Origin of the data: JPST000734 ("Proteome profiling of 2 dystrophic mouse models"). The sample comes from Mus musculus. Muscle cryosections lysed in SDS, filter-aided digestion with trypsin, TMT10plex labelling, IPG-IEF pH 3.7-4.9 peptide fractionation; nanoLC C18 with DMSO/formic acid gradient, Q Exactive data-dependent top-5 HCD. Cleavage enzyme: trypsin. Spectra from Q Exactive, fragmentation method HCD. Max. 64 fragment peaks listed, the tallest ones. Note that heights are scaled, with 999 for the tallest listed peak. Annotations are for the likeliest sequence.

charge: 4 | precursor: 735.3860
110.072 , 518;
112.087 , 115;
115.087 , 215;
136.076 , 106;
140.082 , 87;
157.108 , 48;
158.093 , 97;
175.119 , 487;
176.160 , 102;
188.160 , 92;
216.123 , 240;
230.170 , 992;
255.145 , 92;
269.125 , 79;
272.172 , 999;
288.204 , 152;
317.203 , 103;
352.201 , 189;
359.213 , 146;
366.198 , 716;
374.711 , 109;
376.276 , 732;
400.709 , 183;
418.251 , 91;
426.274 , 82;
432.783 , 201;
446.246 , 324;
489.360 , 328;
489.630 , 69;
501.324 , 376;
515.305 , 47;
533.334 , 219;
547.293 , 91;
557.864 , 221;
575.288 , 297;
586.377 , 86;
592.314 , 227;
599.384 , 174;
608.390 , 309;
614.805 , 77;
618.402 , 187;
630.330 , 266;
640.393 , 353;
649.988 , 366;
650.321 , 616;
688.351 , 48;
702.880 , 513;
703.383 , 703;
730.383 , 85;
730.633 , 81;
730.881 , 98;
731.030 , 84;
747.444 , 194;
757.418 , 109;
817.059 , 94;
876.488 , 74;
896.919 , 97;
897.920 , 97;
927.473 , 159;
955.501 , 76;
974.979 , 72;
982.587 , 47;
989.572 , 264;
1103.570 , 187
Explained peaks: 112.087 imm(R-NH3), 230.170 intact tag, 317.203 b1+, 366.198 b4++, 376.276 y1+, 418.251 a2+, 446.246 b2+, 489.360 y2+, 547.293 a3+, 575.288 b3+, 618.402 y3+, 650.321 b10-H2O++, 688.351 b15+++, 730.881 precursor-H2O++++, 747.444 y4+, 876.488 y5+, 989.572 y6+
Best hit: (tmt)-SEERAEVAESK(tmt)CGDLEEELK(tmt)
Certainty: almost certain
Chemical formula: C115[13C]12H211N28[15N]3O45S; Monoisotopic mass: 2937.5210 Da; Error: -2.1 ppm; Explained intensity: 36%; Cleavages seen: 10 of 19; Organism: Mus musculus; Precursor neutral mass: 2937.515 Da